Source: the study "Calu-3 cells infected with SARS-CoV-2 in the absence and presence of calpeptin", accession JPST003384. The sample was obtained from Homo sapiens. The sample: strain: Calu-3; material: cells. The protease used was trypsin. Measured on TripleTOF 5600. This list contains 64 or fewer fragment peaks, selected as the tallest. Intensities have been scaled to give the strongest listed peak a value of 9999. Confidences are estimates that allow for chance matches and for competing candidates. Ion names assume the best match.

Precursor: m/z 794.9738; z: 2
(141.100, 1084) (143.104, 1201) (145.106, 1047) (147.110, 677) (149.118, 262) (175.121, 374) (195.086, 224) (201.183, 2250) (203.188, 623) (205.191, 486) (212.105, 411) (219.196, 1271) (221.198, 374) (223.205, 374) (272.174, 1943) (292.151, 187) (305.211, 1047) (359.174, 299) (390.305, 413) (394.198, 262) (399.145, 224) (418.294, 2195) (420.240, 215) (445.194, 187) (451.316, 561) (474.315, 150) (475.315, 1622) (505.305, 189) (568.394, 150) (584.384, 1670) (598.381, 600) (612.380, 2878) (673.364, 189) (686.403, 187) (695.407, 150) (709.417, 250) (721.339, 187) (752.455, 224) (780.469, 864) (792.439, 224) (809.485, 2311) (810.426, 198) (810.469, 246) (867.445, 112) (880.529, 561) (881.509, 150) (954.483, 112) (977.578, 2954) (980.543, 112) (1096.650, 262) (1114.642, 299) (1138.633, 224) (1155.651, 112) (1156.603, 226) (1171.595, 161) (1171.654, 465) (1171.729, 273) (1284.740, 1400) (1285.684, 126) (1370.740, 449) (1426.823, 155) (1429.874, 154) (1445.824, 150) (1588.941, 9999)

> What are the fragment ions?
y1 451.316; y2 598.381; y4 809.485; y5 880.529; y6 977.578; y7 1114.642; y8 1171.654; b1 418.294; b2 475.315; b3 612.380; b4 709.417; b5 780.469; b8 1138.633; y3-17 695.407; a1 390.305; a3 584.384; p 1588.941; int PNF 359.174; intact tag 305.211

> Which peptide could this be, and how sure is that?
(+304.21)-IGHPAPNFK(+304.21) (confidence 0.99)

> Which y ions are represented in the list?
y1, y2, y4, y5, y6, y7 and y8.